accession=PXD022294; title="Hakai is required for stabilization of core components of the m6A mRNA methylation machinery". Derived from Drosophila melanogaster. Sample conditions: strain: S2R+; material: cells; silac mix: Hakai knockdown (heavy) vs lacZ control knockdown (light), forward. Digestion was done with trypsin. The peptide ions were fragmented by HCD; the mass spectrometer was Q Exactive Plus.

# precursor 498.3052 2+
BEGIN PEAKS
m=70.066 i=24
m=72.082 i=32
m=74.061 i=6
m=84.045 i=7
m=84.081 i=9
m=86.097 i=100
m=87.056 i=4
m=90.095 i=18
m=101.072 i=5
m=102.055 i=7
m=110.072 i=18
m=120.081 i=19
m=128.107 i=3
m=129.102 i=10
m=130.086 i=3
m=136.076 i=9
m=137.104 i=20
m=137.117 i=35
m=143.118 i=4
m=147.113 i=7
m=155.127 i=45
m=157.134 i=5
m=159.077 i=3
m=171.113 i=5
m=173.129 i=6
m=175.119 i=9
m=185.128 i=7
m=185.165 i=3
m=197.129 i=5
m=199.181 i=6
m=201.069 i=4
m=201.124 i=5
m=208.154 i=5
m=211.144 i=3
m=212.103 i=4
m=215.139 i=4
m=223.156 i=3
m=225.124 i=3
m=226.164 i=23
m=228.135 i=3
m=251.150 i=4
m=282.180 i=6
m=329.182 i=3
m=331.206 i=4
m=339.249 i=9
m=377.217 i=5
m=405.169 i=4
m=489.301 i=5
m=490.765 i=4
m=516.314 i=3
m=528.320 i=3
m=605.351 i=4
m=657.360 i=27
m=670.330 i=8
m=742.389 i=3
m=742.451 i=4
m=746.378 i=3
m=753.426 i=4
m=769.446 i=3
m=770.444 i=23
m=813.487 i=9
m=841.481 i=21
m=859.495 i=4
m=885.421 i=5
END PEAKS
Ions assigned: 86.10 -> immonium L/I | 155.13 -> y1 | 137.12 -> y1-H2O | 657.36 -> b5 | 226.16 -> y2 | 770.44 -> b6 | 841.48 -> b7 | 120.08 -> immonium F | 339.25 -> y3 | 813.49 -> a7 | 102.06 -> immonium E | 185.13 -> internal-LA | 84.05 -> immonium E-H2O | 74.06 -> immonium T | 377.22 -> b6-NH3++ | 208.15 -> y2-H2O | 197.13 -> internal-TL-H2O | 489.30 -> precursor-H2O++ | 157.13 -> internal-LA-CO | 215.14 -> internal-TL | 742.45 -> a6 | 528.32 -> b4 | 329.18 -> b5++
Ranking:
* R[Label:13C(6)15N(4)]FTLELAK[Label:13C(6)15N(2)] (0.95)
Elemental formula: C33[13C]12H76N6[15N]6O12; Explained intensity: 57%; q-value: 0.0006; Protein match: Glutamate dehydrogenase, mitochondrial (Gdh, P54385); Residues: 195-202; Organism: Drosophila melanogaster; Precursor neutral mass: 994.596 Da